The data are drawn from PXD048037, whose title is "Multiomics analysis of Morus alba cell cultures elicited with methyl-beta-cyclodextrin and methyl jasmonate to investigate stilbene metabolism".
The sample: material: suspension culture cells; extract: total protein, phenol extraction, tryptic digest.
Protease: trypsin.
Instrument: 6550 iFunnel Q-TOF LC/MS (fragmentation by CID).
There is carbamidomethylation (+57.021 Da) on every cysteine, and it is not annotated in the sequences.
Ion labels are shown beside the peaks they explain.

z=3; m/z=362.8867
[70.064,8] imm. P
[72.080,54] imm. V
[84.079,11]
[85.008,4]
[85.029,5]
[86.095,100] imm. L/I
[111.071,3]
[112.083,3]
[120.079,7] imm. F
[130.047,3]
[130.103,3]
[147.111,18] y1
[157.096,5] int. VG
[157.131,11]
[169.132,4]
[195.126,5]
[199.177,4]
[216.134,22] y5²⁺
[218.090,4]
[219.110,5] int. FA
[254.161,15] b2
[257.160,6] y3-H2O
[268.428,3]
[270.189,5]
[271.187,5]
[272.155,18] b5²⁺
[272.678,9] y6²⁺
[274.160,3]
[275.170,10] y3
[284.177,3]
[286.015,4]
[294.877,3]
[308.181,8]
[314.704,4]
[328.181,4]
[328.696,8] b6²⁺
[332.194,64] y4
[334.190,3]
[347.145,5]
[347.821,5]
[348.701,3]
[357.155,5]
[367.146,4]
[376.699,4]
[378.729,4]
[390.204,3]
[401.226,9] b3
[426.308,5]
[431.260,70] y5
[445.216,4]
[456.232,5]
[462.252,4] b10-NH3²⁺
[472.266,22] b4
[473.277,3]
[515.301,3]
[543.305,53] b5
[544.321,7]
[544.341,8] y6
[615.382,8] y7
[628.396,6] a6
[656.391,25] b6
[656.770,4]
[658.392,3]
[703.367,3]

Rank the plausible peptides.
RPFAAIVGGAK (99%)

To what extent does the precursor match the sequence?
The mass error is +3.4 ppm, as the calculated m/z is 362.8855.

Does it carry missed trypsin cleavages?
Missed cleavages: none.

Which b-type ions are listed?
b2, b3, b4, b5 and b6.

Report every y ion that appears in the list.
y1, y3, y4, y5, y6 and y7.